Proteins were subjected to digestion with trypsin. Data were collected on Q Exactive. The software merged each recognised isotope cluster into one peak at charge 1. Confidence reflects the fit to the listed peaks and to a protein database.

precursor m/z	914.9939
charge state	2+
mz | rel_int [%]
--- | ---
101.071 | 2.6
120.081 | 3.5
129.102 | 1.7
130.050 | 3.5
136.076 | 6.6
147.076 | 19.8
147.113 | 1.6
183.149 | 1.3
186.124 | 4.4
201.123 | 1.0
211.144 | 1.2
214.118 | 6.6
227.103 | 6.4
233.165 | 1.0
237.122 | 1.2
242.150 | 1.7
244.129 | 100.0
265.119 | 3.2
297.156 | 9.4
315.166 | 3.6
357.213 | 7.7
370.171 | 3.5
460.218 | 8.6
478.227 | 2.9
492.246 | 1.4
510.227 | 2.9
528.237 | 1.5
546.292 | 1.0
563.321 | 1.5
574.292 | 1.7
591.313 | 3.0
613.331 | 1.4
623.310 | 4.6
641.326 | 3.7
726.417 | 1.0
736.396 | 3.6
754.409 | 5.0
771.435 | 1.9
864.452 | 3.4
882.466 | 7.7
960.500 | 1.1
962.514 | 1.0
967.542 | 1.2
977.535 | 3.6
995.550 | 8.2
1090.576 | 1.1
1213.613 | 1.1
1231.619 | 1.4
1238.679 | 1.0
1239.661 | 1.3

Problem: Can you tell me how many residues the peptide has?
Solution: The peptide is 17 residues long.

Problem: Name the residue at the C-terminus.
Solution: Q (glutamine).

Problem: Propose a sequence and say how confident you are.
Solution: NVTYLPSGQGTLLQLPQ 99%

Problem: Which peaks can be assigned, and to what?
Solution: y1+ +Q 147.076, y2+ +P 244.129, y3+ +L 357.213, y12+ 1238.679, b2+ +NV 214.118, b3+ +T 315.166, b4+ +Y 478.227, b5+ +L 591.313, y1-NH3+ 130.050, y2-NH3+ 227.103, b3-H2O+ 297.156, b4-H2O+ 460.218, b5-NH3+ 574.292, b12-H2O+ 1213.613, a2+ 186.124, a5+ 563.321, int LP-CO 183.149, int VT 201.123, int LP 211.144, int TY-CO 237.122, int LQ 242.150, int TY 265.119, int PSGQ 370.171, int PSGQGT 528.237, Q immonium 101.071, Y immonium 136.076